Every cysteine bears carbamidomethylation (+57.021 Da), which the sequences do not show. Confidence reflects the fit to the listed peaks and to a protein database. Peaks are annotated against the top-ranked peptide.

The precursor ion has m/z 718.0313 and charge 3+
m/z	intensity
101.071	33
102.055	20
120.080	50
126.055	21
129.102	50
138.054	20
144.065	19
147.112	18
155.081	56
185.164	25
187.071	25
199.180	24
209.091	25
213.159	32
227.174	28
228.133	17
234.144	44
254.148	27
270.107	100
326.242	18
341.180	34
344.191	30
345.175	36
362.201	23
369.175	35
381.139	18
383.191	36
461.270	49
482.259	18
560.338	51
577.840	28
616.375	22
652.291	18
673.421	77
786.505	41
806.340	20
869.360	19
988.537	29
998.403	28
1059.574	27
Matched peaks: 101.071 imm. Q, 102.055 imm. E, 129.102 y1-H2O, 147.112 y1, 187.071 b2, 234.144 y2, 254.148 int PGV, 270.107 int PGD, 326.242 int VII, 344.191 y3-H2O, 345.175 y3-NH3, 362.201 y3, 369.175 int PGDV, 383.191 int EPGV, 461.270 y4, 482.259 int PGDVI, 560.338 y5, 577.840 y11^2+, 673.421 y6, 786.505 y7, 869.360 b9, 998.403 b10
Match: GEGDQEPGVEPGDVIIVVQSK
Confidence: 99%
PTMs: none | Chemical formula: C92H150N24O35 | Precursor error: +1.2 ppm | Explained intensity: 62% | Source protein: DnaJ protein, putative (Bma-dnj-19, A0A4E9FHB4) | Protein positions: 247-267 | Organism: Brugia malayi | Residues the ladder does not order: G1-E2, G3-V9, P11-V14

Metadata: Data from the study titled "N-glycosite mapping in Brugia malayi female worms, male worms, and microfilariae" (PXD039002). Sample origin: Brugia malayi. The sample: material: microfilariae; time: microfilariae; treatment: PNGase F deglycosylation in 18O water; extract: total tryptic peptides (no enrichment). Proteins were cut into peptides with trypsin. Spectra were acquired by HCD fragmentation; the instrument was Q Exactive.